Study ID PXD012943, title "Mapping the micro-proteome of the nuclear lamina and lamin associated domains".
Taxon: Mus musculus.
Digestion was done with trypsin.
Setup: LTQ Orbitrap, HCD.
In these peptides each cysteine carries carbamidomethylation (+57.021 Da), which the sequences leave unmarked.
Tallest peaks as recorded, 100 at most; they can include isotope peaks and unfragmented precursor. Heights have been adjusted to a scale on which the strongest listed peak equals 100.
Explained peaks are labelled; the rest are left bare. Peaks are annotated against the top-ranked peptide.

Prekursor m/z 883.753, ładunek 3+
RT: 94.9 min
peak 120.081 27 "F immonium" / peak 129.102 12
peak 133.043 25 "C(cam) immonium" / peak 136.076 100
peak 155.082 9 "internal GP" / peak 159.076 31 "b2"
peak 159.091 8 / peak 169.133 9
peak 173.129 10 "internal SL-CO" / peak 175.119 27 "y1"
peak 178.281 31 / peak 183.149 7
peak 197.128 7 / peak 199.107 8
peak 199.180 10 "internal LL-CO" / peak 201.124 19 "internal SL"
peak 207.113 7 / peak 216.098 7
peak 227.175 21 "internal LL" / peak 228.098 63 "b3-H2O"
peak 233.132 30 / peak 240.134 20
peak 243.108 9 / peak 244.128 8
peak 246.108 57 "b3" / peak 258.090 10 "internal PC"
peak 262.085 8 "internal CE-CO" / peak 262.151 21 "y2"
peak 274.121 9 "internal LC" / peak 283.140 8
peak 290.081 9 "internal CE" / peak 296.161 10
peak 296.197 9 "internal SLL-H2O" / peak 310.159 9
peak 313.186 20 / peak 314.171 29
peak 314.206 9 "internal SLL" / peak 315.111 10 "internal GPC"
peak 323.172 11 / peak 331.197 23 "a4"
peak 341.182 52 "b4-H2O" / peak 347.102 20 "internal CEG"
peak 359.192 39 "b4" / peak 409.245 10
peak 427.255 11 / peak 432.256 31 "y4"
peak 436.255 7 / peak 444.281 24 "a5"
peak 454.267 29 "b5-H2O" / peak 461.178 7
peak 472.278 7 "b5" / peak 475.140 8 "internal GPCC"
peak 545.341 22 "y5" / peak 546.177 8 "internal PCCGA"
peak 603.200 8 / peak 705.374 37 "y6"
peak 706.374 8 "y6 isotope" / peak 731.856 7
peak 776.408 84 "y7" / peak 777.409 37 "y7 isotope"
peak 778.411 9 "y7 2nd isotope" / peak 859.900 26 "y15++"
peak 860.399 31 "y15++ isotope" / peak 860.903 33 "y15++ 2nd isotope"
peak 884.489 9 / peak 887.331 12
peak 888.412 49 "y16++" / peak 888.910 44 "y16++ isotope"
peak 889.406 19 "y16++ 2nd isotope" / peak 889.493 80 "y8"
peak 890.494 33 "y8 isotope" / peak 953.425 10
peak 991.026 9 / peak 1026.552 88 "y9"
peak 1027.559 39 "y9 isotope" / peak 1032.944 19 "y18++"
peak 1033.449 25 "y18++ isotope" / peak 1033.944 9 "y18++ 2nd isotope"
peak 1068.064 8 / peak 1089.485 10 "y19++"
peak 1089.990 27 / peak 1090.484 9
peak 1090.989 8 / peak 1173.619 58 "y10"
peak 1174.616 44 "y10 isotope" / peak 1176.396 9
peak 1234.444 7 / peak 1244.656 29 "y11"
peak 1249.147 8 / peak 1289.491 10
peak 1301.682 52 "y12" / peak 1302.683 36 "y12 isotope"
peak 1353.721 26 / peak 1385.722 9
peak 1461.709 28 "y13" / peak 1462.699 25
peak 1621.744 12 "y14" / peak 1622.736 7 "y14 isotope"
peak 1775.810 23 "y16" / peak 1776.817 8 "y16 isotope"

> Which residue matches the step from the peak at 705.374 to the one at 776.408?
The gap is 71.034, which matches alanine (A), residue mass 71.037.

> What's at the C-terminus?
Arginine, i.e. R.

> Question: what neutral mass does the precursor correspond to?
Neutral mass: 2648.237 Da; formula: (m/z − 1.00728) × 3.

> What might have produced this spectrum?
TGSLLLCEGPCCGAFHLACLGLSR
Posterior probability: 99%
Close rivals: none close

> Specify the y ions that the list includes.
y1, y2, y4, y5, y6, y7, y8, y9, y10, y11, y12, y13, y14, y15, y16, y18 and y19.